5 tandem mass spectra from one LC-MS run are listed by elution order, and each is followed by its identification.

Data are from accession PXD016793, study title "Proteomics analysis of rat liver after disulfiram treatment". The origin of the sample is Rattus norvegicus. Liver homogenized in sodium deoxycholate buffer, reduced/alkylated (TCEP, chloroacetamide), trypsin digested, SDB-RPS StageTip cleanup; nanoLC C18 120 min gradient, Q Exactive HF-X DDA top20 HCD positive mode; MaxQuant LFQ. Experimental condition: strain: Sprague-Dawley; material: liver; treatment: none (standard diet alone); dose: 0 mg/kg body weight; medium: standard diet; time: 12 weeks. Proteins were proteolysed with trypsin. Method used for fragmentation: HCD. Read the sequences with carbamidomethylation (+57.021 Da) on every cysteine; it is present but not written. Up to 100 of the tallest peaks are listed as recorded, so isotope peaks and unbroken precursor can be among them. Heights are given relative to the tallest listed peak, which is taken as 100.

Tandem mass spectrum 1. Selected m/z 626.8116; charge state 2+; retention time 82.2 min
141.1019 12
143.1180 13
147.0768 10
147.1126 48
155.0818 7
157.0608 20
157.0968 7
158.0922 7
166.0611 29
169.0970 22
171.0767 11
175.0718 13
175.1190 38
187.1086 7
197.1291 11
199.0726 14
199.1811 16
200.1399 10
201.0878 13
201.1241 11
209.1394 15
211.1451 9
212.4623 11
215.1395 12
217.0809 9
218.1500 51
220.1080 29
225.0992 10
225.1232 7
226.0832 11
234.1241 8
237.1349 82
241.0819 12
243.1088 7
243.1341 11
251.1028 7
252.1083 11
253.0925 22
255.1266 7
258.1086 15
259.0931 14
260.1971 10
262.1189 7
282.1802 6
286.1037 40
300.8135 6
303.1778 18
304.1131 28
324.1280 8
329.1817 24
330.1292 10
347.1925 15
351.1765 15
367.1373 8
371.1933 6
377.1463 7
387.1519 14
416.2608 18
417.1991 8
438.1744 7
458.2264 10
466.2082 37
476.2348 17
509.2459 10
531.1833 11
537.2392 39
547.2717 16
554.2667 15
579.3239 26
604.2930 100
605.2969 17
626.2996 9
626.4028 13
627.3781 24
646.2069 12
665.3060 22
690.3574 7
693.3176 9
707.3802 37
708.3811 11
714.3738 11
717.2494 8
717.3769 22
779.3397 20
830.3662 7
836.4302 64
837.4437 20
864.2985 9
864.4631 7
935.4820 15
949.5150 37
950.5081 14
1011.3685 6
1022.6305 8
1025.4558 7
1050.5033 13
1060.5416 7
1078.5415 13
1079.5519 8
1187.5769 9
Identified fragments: y(6) at 836.4302 | b(3)-H2O at 286.1037 | y(1) at 175.1190 | y(5) at 707.3802 | y(7) at 949.5150 | b(3) at 304.1131 | y(4) at 579.3239 | b(2)-H2O at 157.0608 | y(2) at 303.1778 | y(3) at 416.2608 | b(2) at 175.0718 | y(8) at 1078.5415 | y(5) 13C at 708.3811 | a(2) at 147.0768 | y(8) 13C at 1079.5519 | b(4) at 417.1991 | y(8)-H2O at 1060.5416 | y(1)-NH3 at 158.0922 | y(5)-NH3 at 690.3574 | int(LEQ) at 371.1933
Suggested sequence: SSELEQYLQR
Confidence: 99%
Apparently also in the isolation window: VHNDAQNFDYDHDAFLGAEEAK (4+), giving y(1) at 147.1126 | y(2) at 218.1500 | b(2) at 237.1349 | y(3) at 347.1925 | b(3) at 351.1765 | b(4) at 466.2082 | y(4) at 476.2348 | b(5) at 537.2392 | y(5) at 547.2717 | y(6) at 604.2930 | y(7) at 717.3769 | b(7) at 779.3397 | y(9) at 935.4820 | y(11) at 1187.5769

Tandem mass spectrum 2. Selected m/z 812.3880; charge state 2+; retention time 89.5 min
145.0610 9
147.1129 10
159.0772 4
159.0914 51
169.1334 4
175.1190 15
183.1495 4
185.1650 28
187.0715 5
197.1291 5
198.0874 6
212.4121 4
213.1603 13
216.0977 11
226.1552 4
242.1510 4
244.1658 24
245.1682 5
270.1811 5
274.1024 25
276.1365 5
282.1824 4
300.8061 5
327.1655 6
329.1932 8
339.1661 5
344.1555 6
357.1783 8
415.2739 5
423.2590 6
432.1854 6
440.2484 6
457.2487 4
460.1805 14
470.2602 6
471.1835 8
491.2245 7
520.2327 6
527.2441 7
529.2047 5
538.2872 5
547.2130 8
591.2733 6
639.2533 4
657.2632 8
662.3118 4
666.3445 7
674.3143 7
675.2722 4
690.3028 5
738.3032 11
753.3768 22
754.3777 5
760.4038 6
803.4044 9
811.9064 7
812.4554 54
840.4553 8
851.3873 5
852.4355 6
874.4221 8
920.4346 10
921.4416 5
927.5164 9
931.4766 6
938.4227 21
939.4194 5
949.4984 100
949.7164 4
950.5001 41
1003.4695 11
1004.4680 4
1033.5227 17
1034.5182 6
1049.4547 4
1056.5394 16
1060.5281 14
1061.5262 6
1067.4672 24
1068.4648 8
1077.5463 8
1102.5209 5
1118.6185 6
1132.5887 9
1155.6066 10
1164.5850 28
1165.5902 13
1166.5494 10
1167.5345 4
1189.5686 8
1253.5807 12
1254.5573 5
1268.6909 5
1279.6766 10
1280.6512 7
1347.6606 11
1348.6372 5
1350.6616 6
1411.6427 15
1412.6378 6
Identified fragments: y(9) at 949.4984 | immonium W at 159.0914 | y(9) 13C at 950.5001 | y(11) at 1164.5850 | b(3) at 274.1024 | y(7) at 753.3768 | y(10)-NH3 at 1060.5281 | b(4) at 460.1805 | y(11) 13C at 1165.5902 | int(SGA) at 216.0977 | y(1) at 147.1129 | b(2) at 145.0610 | y(10) at 1077.5463 | b(5) at 547.2130 | b(6)-H2O at 657.2632 | int(PVSGAD) at 527.2441 | y(6) at 666.3445 | y(9)-H2O at 931.4766 | int(SGA-H2O) at 198.0874 | a(4) at 432.1854 | y(10)-NH3 13C at 1061.5262 | y(3) at 423.2590 | y(8) at 852.4355 | y(12) at 1350.6616 | b(5)-H2O at 529.2047 | y(4) at 538.2872 | y(7) 13C at 754.3777 | b(6) at 675.2722
Suggested sequence: SGEWSQPVSGADYLK
Confidence: 99%

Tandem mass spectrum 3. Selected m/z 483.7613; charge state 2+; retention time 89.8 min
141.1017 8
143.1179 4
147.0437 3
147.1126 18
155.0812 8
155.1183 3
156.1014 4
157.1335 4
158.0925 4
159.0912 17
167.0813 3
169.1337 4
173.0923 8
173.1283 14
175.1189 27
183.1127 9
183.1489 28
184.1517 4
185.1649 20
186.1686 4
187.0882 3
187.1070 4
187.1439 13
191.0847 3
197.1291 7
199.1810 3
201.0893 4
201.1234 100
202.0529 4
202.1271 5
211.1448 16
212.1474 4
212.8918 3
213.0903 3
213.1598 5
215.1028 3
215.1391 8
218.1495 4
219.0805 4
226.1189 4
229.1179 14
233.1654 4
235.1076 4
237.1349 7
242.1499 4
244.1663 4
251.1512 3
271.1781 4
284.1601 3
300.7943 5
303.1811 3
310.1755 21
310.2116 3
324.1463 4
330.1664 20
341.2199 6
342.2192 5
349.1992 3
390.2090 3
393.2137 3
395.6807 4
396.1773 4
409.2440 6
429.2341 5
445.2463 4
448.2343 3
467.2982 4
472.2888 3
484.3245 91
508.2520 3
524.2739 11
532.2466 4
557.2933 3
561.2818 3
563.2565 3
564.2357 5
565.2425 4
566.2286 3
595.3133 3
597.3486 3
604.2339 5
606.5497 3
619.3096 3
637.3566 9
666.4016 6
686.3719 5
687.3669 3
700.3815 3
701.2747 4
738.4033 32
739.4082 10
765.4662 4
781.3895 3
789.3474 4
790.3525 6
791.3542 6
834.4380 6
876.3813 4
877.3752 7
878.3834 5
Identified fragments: a(2) at 201.1234 | y(6) at 738.4033 | y(2) at 310.1755 | b(3) at 330.1664 | y(1) at 147.1126 | b(2) at 229.1179 | y(4) at 524.2739 | y(6) 13C at 739.4082 | y(5) at 637.3566 | y(3) at 409.2440 | a(2) 13C at 202.1271 | int(TLDV) at 429.2341
Suggested sequence: DLTLDVYK
Confidence: 99%

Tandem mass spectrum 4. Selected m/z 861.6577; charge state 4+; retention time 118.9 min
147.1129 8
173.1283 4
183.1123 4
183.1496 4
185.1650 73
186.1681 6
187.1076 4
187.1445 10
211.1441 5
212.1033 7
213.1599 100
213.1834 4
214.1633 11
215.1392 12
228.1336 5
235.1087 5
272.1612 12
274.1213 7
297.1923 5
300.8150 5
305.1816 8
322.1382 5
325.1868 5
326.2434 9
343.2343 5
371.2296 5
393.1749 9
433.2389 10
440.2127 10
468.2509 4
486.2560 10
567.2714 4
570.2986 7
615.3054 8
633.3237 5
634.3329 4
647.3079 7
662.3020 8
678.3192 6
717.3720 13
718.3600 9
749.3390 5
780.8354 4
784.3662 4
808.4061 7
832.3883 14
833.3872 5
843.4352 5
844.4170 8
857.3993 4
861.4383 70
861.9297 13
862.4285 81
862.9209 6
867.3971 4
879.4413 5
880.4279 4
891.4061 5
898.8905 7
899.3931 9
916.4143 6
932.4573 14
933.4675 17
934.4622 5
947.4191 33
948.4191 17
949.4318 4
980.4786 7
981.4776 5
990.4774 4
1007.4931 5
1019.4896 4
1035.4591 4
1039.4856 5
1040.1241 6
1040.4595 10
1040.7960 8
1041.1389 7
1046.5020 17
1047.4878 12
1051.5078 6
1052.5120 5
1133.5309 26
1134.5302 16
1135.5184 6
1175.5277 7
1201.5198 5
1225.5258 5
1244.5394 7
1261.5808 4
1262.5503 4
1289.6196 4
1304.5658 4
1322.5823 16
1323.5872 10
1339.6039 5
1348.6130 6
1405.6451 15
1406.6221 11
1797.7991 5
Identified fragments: b(2) at 213.1599 | a(2) at 185.1650 | y(8) at 947.4191 | y(10) at 1133.5309 | y(9) at 1046.5020 | y(8) 13C at 948.4191 | y(10) 13C at 1134.5302 | y(13) at 1405.6451 | y(7) at 832.3883 | y(6) at 717.3720 | b(2) 13C at 214.1633 | y(28)^3 13C at 1040.4595 | int(PGGID) at 440.2127 | y(4) at 433.2389 | y(16)^2 13C at 899.3931 | b(3) at 326.2434 | y(3) at 305.1816 | y(28)^3 13C2 at 1040.7960 | y(1) at 147.1129 | y(28)^3 13C3 at 1041.1389 | int(PGG) at 212.1033 | y(5) at 570.2986 | y(16)^2 at 898.8905 | y(11)-NH3 at 1244.5394 | a(2) 13C at 186.1681 | y(12) at 1348.6130 | y(28)^3 at 1040.1241 | y(30)^4 at 833.3872 | b(19)-H2O^2 at 1039.4856 | int(LPGG) at 325.1868 | int(GGI) at 228.1336 | int(LP) at 211.1441 | int(SV) at 187.1076 | int(LP-CO) at 183.1496 | y(10)^2 at 567.2714 | y(11) at 1261.5808 | prec-NH3^4 at 857.3993
Suggested sequence: LVLPGGIDTHTHMQFPFM(ox)GSQSVDDFHQGTK
Confidence: 85%
Other candidates: LVLPGGIDTHTHM(ox)QFPFMGSQSVDDFHQGTK 15%
Localization is not certain.

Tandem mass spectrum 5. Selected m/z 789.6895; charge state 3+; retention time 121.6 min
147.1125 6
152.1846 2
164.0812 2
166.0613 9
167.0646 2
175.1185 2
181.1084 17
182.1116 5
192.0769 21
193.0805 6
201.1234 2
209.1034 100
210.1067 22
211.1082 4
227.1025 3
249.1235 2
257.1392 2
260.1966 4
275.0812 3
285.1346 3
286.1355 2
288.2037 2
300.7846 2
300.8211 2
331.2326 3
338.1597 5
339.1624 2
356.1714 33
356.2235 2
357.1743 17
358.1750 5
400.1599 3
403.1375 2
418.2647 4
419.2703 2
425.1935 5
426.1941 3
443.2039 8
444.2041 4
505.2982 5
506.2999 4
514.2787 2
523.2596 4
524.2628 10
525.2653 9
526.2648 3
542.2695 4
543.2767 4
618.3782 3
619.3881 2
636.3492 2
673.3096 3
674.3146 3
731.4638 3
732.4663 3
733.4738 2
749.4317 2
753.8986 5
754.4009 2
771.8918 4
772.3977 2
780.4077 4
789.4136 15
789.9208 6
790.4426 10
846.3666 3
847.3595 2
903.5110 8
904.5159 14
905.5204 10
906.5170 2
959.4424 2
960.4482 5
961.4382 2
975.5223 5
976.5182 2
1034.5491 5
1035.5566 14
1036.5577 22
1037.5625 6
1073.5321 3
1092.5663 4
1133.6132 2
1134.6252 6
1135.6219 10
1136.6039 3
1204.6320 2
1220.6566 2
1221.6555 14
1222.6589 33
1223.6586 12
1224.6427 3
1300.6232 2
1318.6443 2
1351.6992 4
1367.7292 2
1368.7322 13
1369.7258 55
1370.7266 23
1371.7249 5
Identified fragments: y(9) at 975.5223 | y(5) at 523.2596 | b(2) at 275.0812 | y(9) 13C at 976.5182 | y(6) at 636.3492 | y(7) at 749.4317 | b(3) at 403.1375 | y(1) at 175.1185
Suggested sequence: CNQIANELCECPELLGSGFR
Confidence: 90%